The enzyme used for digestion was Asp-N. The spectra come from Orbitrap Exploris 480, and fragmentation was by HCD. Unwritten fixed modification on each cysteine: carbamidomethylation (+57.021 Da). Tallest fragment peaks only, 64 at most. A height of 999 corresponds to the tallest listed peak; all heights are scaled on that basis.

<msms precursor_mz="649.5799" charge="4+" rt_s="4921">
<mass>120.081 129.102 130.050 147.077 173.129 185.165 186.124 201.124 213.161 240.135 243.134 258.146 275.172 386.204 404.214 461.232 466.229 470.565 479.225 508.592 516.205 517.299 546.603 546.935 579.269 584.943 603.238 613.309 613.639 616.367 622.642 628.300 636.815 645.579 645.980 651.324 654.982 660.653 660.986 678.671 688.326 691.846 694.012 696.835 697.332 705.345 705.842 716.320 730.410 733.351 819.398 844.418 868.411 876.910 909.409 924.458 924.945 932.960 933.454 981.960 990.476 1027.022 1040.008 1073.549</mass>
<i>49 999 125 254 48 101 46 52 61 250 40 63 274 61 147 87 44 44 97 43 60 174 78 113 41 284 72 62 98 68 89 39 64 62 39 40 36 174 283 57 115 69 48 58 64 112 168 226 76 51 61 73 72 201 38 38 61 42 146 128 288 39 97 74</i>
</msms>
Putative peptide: DERDSLKSLNNHLDDLNVLEKQ
Conf.: 99%
Formula: C108H179N33O41 | Precursor mass error: -1.2 ppm | Intensity explained: 66% | Stretches of unproven order: D1-D4, L9-N11
Explained peaks: 130.050 y1-NH3 | 147.077 y1 | 173.129 internal SL-CO | 185.165 internal VL-CO | 201.124 internal SL | 213.161 internal VL | 243.134 internal LE | 258.146 y2-NH3 | 275.172 y2 | 386.204 y3-H2O | 404.214 y3 | 466.229 b8++ | 470.565 b12+++ | 516.205 b4 | 517.299 y4 | 546.603 b14+++ | 546.935 b14+++ isotope | 584.943 b15+++ | 603.238 b5 | 616.367 y5 | 622.642 b16+++ | 628.300 b11-NH3++ | 636.815 b11++ | 660.653 b17+++ | 660.986 b17+++ isotope | 688.326 a6 | 696.835 b12-NH3++ | 697.332 b12-NH3++ isotope | 705.345 b12++ | 705.842 b12++ isotope | 716.320 b6 | 730.410 y6 | 819.398 b14++ | 844.418 b7 | 876.910 b15++ | 924.945 b16-NH3++ | 933.454 b16++ | 981.960 b17-NH3++ | 990.476 b17++ | 1040.008 b18++ | 1073.549 y9